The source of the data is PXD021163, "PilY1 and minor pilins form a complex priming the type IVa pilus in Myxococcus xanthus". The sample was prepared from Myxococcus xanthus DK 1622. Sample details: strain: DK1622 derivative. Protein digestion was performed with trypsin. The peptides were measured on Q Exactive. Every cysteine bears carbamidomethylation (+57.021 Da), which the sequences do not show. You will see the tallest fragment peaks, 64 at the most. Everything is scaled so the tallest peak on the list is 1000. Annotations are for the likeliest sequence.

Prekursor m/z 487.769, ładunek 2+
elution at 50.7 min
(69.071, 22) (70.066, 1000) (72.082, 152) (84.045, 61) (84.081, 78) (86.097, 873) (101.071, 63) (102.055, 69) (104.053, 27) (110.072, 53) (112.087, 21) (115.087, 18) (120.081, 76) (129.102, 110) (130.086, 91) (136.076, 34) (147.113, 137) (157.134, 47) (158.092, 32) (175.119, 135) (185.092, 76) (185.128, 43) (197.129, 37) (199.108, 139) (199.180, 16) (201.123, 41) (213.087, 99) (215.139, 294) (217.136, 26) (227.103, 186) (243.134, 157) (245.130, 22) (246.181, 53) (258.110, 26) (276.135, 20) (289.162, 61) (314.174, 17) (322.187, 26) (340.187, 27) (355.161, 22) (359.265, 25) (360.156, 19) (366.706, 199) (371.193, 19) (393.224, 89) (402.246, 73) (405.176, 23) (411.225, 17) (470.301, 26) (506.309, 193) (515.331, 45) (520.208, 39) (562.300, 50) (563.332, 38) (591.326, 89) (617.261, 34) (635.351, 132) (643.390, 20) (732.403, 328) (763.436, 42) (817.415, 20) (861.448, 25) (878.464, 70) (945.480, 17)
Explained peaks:
  70.07 imm P
  86.10 imm L/I
  732.40 y6
  215.14 a2
  366.71 y6^2+
  506.31 y4
  227.10 internal EP
  243.13 b2
  199.11 internal EP-CO
  175.12 y1
  635.35 y5
  393.22 y3
  120.08 imm F
  102.06 imm E
  84.05 imm E-H2O
  157.13 internal IA-CO
  185.13 internal IA
  158.09 y1-NH3
  340.19 b3
  322.19 y2
  861.45 y7
  112.09 imm R-NH3
  314.17 internal EIA
  411.23 internal PEIA
Putative peptide: IEPEIAFR [0.99]
Modifications: none
Formula: C45H71N11O13
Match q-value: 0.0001
Source protein: 4-oxalocrotonate decarboxylase (MXAN_0925, Q1DDT7)
Residues: 105-112
Taxon: Myxococcus xanthus
Order taken from the database: none